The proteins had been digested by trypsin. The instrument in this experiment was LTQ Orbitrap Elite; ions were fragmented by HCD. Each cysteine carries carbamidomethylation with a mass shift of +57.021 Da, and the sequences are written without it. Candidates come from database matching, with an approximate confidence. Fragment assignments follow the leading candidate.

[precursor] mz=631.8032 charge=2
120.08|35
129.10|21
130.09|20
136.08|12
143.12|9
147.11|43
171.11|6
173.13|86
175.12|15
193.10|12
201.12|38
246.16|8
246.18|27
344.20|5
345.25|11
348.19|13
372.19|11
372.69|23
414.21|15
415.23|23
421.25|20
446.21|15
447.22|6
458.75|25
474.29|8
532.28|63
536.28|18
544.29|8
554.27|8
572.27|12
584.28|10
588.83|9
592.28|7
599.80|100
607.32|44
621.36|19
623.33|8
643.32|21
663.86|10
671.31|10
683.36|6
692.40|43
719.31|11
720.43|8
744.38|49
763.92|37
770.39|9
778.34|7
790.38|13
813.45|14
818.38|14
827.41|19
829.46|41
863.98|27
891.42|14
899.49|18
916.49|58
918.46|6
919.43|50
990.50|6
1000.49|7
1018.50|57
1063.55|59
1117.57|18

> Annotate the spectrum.
120.08 is F immonium | 175.12 is y1+ | 344.20 is a3+ | 372.69 is y6++ | 414.21 is y7-CH4SO++ | 421.25 is y3+ | 446.21 is y7++ | 536.28 is y4+ | 599.80 is parent-CH4SO++ | 607.32 is y5+ | 744.38 is y6+ | 827.41 is y7-CH4SO+

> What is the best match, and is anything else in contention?
(pyro)-QFIM(ox)HADFVR
Reliability: almost certain, 99%

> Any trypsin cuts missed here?
Zero missed sites.